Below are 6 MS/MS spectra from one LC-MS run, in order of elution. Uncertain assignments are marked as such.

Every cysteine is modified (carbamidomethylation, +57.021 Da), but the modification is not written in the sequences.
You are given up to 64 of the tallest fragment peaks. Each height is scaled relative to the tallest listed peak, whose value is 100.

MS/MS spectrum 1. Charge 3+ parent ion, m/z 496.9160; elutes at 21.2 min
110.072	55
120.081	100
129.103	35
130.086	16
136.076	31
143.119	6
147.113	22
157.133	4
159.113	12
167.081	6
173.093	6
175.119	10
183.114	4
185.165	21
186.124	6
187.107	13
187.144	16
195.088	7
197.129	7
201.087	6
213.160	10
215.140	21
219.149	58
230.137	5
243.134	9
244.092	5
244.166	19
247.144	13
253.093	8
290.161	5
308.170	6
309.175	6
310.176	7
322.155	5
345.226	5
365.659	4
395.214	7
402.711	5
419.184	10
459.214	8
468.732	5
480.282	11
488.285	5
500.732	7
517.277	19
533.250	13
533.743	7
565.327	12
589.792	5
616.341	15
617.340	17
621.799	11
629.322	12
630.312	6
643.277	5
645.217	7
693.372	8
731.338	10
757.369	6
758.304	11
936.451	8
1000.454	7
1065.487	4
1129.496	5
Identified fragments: y1 +K 147.113; y2 +Y 310.176; y4 +GL 480.282; y5 +H 617.340; y5 2+ 309.175; y10 2+ 630.312; b6 758.304; b9 +IHG 1065.487; y1-H2O 129.103; y1-NH3 130.086; y10-NH3 2+ 621.799; internal IHG 308.170; imm. H 110.072; imm. Y 136.076
Putative peptide: IDHDNYIHGLYK at M+1 (prob. 99%)
Intensity explained: 29% | Species: Anaerostipes caccae

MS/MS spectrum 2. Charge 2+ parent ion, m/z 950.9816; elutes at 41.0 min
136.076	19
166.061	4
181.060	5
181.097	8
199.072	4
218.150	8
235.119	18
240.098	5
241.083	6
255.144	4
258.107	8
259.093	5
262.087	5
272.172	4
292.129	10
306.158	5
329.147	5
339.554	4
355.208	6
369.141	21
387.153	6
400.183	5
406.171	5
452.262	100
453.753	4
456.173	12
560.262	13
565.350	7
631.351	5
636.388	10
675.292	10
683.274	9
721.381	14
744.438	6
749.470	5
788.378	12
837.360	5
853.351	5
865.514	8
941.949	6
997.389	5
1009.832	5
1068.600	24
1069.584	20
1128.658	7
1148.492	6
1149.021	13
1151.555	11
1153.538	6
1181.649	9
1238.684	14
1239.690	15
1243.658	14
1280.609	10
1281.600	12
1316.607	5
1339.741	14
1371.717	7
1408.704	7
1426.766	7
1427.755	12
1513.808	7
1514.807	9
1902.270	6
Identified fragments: y2 +AK 218.150; y3 +H 355.208; y4 +P 452.262; y5 +I 565.350; y6 +A 636.388; y7 +I 749.470; y10 +GFD 1068.600; y11 +L 1181.649; y12 +G 1238.684; y13 +T 1339.741; y14 +S 1426.766; y15 +S 1513.808; b2 +EE 259.093; b3 +Q 387.153; b2-H2O 241.083; b3-H2O 369.141; b4-H2O 456.173; precursor-NH3 2+ 941.949; internal PH 235.119; internal EQ-H2O 240.098; internal EQ 258.107; internal PHA 306.158; y12 isotope 1239.690; y15 isotope 1514.807
Putative peptide: EEQSSTGLGFDIAIPHAK at M+1 (prob. 99%)
Intensity explained: 51% | Species: Anaerostipes caccae

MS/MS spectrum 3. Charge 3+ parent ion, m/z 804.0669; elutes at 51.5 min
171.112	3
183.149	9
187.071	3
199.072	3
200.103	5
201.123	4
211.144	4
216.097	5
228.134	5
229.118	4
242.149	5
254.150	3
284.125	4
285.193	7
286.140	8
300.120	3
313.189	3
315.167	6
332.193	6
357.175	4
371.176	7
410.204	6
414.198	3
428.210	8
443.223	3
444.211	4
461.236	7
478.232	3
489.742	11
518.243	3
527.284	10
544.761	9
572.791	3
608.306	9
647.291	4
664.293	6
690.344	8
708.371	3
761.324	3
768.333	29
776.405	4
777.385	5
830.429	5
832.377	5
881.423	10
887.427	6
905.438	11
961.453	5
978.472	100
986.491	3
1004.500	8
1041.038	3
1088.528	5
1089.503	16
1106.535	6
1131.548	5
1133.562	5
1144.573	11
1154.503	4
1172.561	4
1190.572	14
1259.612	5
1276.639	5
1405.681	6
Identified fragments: y3 +NAK 332.193; y4 +E 461.236; y5 +F 608.306; y6 +C 768.333; y7 +I 881.423; y8 +P 978.472; y8 2+ 489.742; y9 +Q 1106.535; y11 +GI 1276.639; y12 +E 1405.681; b3 +AAG 200.103; b4 +L 313.189; b5 +D 428.210; b6 +V 527.284; b7 +Y 690.344; b8 +S 777.385; b9 +Q 905.438; b10 +V 1004.500; b11 +E 1133.562; b12 +G 1190.572; y2-NH3 201.123; y3-NH3 315.167; y4-H2O 443.223; y4-NH3 444.211; y8-NH3 961.453; y9-H2O 1088.528; y9-NH3 1089.503; y9-H2O 2+ 544.761; y11-NH3 1259.612; b5-H2O 410.204; b9-H2O 887.427; b10-H2O 986.491; b12-H2O 1172.561; a4 285.193; internal GL 171.112; internal PI-CO 183.149; internal EG 187.071; internal PI 211.144; internal SQ 216.097; internal QV 228.134; internal LD 229.118; internal IQ 242.149; internal GLD 286.140; internal QVE 357.175; internal PIC 371.176; internal QVEG 414.198; internal VYSQ 478.232; internal PICF 518.243; internal PICFE 647.291
Putative peptide: AAGLDVYSQVEGIQPICFENAK at M+1 (prob. 99%)
Intensity explained: 86% | Species: Anaerostipes caccae

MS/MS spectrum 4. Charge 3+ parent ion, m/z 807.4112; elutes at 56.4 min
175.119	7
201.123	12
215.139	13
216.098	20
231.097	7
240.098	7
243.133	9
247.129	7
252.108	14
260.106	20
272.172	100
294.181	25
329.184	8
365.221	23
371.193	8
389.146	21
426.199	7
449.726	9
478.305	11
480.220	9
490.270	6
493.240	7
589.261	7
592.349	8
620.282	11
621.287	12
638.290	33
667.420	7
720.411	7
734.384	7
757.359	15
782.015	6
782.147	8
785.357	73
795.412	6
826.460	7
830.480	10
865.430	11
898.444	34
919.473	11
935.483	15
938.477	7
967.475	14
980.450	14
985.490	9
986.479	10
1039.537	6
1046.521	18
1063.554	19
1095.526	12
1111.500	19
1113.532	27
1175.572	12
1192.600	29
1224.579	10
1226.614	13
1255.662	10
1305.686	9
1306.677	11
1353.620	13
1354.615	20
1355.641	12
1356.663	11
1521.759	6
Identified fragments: y2 +FK 294.181; y3 +A 365.221; y4 +L 478.305; y5 +N 592.349; y6 +Q 720.411; y8 +QS 935.483; y9 +Q 1063.554; y10 +E 1192.600; y11 +L 1305.686; b2 +HN 252.108; b4 +ID 480.220; b6 +SA 638.290; b7 +F 785.357; b8 +I 898.444; b8 2+ 449.726; b9 +S 985.490; b9 2+ 493.240; b10 +Q 1113.532; b11 +L 1226.614; b12 +E 1355.641; y9-NH3 1046.521; y10-NH3 1175.572; b6-H2O 620.282; b9-H2O 967.475; b10-H2O 1095.526; a7 757.359; internal IS 201.123; internal LE-CO 215.139; internal SQ 216.098; internal LE 243.133; internal ISQ 329.184; internal QLE 371.193; b6-H2O isotope 621.287
Putative peptide: HNIDSAFISQLEQQSQNLAFK at M+2 (prob. 99%)
Intensity explained: 58% | Species: Anaerostipes caccae

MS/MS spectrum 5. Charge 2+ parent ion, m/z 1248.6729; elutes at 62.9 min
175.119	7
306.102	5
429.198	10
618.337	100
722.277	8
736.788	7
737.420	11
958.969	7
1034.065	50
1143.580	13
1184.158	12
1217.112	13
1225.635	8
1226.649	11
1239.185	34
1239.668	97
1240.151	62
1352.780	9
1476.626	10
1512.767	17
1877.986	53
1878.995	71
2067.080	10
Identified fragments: y1 +R 175.119; y5 618.337; y10 1143.580; y20 2+ 1034.065; b4 429.198; b19 1877.986; precursor-NH3 2+ 1239.668; b19 isotope 1878.995
Putative peptide: ELADLLGGVVGATRPAIEDGWISR at M+1 (prob. 60%)

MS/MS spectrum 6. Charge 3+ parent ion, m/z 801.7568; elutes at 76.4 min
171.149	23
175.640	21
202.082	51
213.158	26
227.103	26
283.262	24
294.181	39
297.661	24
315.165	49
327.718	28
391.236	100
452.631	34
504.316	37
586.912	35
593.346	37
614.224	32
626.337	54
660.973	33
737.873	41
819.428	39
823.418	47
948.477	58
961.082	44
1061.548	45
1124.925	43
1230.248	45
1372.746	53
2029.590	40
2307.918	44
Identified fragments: y2 +FK 294.181; y3 +P 391.236; y4 +L 504.316; y7 +EGE 819.428; y8 +E 948.477; y9 +I 1061.548; y12 +PLT 1372.746; b2 +SN 202.082; b3 +L 315.165
Putative peptide: SNLINWGMLPLTIEEGELPFK at M+2 (prob. 85%)
Intensity explained: 40% | Species: Anaerostipes caccae

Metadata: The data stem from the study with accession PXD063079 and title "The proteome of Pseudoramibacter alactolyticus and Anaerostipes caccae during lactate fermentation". The study covers Anaerostipes caccae and Pseudoramibacter alactolyticus. The proteins underwent trypsin digestion. The mass spectrometer used was Q Exactive, with HCD as the fragmentation method.